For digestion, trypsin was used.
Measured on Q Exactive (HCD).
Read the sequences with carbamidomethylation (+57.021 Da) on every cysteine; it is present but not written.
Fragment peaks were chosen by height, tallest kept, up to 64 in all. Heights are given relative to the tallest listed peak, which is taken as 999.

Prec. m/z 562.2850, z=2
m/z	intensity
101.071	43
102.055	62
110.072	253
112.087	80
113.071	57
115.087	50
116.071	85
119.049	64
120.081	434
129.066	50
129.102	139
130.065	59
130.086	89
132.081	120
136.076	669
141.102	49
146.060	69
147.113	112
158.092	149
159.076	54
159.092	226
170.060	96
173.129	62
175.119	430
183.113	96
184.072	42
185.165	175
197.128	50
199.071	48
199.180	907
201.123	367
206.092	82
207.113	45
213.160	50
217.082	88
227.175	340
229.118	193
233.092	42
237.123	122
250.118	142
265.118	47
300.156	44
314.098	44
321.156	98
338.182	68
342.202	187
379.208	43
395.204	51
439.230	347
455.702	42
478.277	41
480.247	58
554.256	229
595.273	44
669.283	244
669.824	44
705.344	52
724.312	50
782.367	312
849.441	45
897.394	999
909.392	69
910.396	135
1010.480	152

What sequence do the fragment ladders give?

A neutral mass of 1122.555 Da follows from the precursor at m/z 562.2850 with charge 2+.

y series | from C-terminus | start H2O + H+ (19.018):
y1 175.119: +156.101 = R
y2 338.182: +163.063 = Y
y3 439.230: +101.048 = T
y4 554.256: +115.026 = D
y5 669.283: +115.027 = D
y6 782.367: +113.084 = L/I
y7 897.394: +115.027 = D
y8 1010.480: +113.086 = L/I
Last y ion to whole peptide (MH+): 113.08 = L/I

The b ions, taken from the N-terminus, build up from a proton (1.007):
b2 227.175: +226.168 = a mass that would fit L/I + L/I
b3 342.202: +115.027 = D

The matching peptide is LLDLDDTYR; 1122.556 Da is its calculated mass. Caveat: nothing in these steps tells L from I.

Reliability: 0.99
Peak annotations:
m/z 112.09: immonium R-NH3
m/z 136.08: immonium Y
m/z 158.09: y1-NH3
m/z 175.12: y1
m/z 199.07: int(DT-H2O)
m/z 199.18: a2
m/z 201.12: int(LD-CO)
m/z 217.08: int(DT)
m/z 227.18: b2
m/z 229.12: int(LD)
m/z 237.12: int(TY-CO)
m/z 265.12: int(TY)
m/z 321.16: y2-NH3
m/z 338.18: y2
m/z 342.20: b3
m/z 439.23: y3
m/z 554.26: y4
m/z 669.28: y5
m/z 782.37: y6
m/z 897.39: y7
m/z 1010.48: y8